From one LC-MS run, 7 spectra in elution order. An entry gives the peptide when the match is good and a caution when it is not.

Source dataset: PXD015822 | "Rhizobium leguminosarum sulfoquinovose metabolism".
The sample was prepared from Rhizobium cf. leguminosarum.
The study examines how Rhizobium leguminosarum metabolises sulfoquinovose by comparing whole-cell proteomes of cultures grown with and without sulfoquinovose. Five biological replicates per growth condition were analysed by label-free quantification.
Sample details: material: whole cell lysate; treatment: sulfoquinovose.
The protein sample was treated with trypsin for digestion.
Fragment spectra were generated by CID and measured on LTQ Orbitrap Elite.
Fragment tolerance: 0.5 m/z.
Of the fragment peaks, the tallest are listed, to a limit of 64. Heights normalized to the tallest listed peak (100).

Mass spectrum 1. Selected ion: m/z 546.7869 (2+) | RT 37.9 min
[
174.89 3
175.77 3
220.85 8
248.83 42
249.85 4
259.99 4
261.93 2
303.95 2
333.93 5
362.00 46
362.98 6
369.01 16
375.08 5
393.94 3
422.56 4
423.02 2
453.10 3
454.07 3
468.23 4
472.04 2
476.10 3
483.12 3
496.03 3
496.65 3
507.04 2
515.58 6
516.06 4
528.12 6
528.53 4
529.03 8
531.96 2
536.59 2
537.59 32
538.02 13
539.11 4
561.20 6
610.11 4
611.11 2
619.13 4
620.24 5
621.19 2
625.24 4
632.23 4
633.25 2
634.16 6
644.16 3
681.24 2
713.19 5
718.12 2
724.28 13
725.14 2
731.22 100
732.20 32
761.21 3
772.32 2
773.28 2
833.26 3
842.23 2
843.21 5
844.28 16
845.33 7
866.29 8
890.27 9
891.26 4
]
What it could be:
  [-17.0265]-QHLPGTSELK - 55%
Ions assigned:
y(7) 731.22
b(3) 362.00
b(2) 248.83
p-18^2+ 537.59
y(7) M+1 732.20
y(8) 844.28
a(2) 220.85
y(8) M+1 845.33
y(6) 634.16
b(3) M+1 362.98
y(7)-18 713.19
b(5) 516.06
y(2) 259.99
y(4) 476.10
b(8) 833.26

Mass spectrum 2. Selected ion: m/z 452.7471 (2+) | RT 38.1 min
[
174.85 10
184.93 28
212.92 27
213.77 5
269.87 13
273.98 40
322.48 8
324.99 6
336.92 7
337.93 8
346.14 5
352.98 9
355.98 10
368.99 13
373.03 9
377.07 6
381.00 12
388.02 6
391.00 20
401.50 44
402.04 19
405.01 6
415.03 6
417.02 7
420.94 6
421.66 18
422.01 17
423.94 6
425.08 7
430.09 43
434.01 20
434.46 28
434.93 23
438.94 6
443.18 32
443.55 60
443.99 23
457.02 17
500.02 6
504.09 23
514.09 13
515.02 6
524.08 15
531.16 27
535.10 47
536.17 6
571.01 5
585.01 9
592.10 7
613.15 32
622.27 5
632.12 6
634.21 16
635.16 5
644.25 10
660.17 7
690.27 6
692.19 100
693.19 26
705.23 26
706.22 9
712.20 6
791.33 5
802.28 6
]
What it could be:
  LVGMITDR - 50%
Ions assigned:
y(6) 692.19
p-18^2+ 443.55
a(2) 184.93
b(2) 212.92
y(6) M+1 693.19
y(4) 504.09
y(3) 391.00
b(5) 514.09
y(1) 174.85
y(3)-18 or a(4) 373.03
b(7)-18 712.20
b(5) M+1 515.02
y(7) 791.33

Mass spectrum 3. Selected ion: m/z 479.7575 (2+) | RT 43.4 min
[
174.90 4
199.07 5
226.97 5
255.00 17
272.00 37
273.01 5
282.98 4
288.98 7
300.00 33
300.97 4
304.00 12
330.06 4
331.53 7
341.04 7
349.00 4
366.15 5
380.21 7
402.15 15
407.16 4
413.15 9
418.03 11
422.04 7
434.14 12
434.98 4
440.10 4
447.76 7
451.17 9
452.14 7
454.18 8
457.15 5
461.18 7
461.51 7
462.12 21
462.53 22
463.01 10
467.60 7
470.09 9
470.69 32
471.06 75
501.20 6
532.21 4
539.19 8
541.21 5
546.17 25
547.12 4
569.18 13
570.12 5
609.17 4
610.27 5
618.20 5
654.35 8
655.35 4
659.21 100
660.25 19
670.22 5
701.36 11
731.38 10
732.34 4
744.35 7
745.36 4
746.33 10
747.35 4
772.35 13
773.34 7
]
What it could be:
  WLLQENR - 85%
Ions assigned:
y(5) 659.21
p-18^2+ 471.06
a(2) 272.00
b(2) 300.00
y(4) 546.17
y(5) M+1 660.25
y(6) 772.35
y(3) 418.03
b(3) 413.15
y(6) M+1 773.34
y(2) 288.98
b(4) 541.21
b(5) 670.22
y(4) M+1 547.12

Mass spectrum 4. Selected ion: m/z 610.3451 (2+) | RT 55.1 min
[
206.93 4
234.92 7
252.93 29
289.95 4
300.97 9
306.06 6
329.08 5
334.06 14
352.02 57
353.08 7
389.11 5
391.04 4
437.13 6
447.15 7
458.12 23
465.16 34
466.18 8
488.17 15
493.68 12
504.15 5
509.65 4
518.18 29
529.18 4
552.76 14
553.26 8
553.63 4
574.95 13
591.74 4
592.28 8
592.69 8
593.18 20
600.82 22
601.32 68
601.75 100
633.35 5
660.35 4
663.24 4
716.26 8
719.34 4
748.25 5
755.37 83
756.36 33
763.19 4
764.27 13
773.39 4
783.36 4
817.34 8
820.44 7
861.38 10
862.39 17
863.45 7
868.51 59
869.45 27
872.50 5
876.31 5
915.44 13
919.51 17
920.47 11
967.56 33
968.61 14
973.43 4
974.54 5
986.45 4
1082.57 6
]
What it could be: no peptide assigned

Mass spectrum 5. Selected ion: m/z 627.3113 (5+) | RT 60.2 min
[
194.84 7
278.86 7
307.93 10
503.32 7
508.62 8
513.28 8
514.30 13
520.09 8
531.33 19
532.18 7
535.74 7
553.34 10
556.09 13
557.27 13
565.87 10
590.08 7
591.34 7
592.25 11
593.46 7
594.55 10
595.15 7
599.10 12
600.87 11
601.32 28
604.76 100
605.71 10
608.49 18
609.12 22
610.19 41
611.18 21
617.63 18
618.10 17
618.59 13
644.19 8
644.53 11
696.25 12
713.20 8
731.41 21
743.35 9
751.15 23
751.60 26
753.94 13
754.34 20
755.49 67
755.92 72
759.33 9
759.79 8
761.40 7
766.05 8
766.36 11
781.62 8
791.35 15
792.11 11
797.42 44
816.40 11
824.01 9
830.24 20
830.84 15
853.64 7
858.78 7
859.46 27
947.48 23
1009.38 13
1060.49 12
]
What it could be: unknown

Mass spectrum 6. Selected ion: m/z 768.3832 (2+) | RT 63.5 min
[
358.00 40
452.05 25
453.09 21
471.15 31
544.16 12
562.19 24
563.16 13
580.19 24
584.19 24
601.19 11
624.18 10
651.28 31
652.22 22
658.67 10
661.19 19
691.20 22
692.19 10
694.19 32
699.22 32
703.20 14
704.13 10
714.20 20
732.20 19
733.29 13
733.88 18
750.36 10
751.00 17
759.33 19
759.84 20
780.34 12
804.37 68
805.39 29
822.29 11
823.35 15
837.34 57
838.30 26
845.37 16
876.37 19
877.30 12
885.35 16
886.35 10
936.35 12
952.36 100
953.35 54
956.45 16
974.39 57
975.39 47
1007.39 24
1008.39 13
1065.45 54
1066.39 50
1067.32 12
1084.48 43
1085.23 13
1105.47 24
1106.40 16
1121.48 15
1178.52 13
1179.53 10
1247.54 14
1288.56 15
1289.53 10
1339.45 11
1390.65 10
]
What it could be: no confident match

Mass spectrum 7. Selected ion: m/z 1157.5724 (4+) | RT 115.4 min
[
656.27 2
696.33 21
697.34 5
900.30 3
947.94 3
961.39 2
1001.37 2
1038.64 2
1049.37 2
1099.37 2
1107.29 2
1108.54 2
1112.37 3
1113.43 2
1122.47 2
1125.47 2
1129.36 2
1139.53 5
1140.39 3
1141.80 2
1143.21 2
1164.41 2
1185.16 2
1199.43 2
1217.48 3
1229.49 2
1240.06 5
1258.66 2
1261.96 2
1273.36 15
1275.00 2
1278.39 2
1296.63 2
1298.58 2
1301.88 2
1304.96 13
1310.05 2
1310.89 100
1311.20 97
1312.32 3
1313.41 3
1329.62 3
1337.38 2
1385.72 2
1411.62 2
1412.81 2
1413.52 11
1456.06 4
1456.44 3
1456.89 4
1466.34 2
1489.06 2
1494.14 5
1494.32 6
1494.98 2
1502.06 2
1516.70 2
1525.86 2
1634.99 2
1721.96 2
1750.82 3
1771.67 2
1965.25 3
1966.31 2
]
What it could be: not identified